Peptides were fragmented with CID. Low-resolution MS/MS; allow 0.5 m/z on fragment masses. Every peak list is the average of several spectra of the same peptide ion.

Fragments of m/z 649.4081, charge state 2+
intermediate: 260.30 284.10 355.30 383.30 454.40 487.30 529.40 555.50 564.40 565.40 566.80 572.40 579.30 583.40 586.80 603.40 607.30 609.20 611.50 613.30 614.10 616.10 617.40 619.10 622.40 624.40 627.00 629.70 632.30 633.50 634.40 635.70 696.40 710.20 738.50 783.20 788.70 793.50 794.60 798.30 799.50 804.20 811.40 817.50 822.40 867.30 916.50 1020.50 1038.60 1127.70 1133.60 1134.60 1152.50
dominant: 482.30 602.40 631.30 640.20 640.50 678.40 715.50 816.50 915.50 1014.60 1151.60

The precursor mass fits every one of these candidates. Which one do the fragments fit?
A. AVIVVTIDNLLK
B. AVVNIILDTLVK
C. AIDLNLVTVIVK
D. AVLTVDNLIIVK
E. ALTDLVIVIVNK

The peptide is AVIVVTIDNLLK (A). Match counts for b and y ions: 18 for A, 4 for B, 3 for C, 6 for D and 4 for E.

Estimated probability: 99%
Peak annotations: {"y(2)": 260.30, "b(3)": 284.10, "b(4)": 383.30, "a(5)": 454.40, "b(5)": 482.30, "y(4)": 487.30, "y(10)^2+": 564.40, "b(6)": 583.40, "y(5)": 602.40, "y(5) iso1": 603.40, "y(11)^2+": 614.10, "prec-18^2+": 640.20, "b(7)-18": 678.40, "b(7)": 696.40, "y(6)": 715.50, "b(8)-18": 793.50, "y(7)-17": 799.50, "b(8)": 811.40, "y(7)": 816.50, "y(7) iso1": 817.50, "y(8)": 915.50, "y(8) iso1": 916.50, "y(9)": 1014.60, "b(10)-18": 1020.50, "b(10)": 1038.60, "y(10)": 1127.70, "b(11)-18": 1133.60, "b(11)": 1151.60, "b(11) iso1": 1152.50}